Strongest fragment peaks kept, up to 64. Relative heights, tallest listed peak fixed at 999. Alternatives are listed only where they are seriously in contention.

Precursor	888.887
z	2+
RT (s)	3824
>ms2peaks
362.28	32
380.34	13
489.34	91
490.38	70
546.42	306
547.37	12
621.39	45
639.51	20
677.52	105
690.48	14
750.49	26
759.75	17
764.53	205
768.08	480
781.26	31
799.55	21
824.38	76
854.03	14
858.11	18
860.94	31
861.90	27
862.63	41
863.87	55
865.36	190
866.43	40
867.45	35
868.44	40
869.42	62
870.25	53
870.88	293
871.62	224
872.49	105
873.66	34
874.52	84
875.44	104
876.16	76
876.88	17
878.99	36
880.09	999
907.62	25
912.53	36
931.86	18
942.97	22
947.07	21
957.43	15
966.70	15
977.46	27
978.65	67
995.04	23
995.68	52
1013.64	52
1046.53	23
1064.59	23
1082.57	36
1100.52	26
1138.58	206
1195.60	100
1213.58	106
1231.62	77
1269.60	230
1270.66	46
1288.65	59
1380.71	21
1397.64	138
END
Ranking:
* ELHQMC(+57.02)LTSMGPC(+57.02)GR: 99%
Modifications: carbamidomethylation on C6 and carbamidomethylation on C13; Monoisotopic mass: 1775.7576 Da; Share of listed intensity explained: 66%; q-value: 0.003; Protein match: T-complex protein 1 subunit theta (CCT8, P47079); Protein's organism: Saccharomyces cerevisiae
Peaks accounted for:
| m/z | ion |
|---|---|
| 489.34 | y4+ |
| 546.42 | y5+ |
| 677.52 | y6+ |
| 764.53 | y7+ |
| 865.36 | y8+ |
| 978.65 | y9+ |
| 1138.58 | y10+ |
| 1269.60 | y11+ |
| 1397.64 | y12+ |
| 768.08 | y13++ |
| 824.38 | y14++ |
| 380.34 | b3+ |
| 799.55 | b6+ |
| 912.53 | b7+ |
| 1013.64 | b8+ |
| 1100.52 | b9+ |
| 1231.62 | b10+ |
| 1288.65 | b11+ |
| 1380.71 | y12-NH3+ |
| 362.28 | b3-H2O+ |
| 621.39 | b5-H2O+ |
| 995.68 | b8-H2O+ |
| 1082.57 | b9-H2O+ |
| 1213.58 | b10-H2O+ |
| 880.09 | prec-H2O++ |
| 547.37 | y5+ 13C |
| 866.43 | y8+ 13C |

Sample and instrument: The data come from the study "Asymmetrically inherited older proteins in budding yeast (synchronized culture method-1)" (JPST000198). Sample: Saccharomyces cerevisiae. Experimental condition: material: mother cells; treatment: alpha-factor synchronization; time: one cell cycle after G1 release; fraction: fraction 16. Protein digestion was performed with trypsin. Instrument for these spectra: LTQ Orbitrap. Fragment tolerance: 0.5 m/z.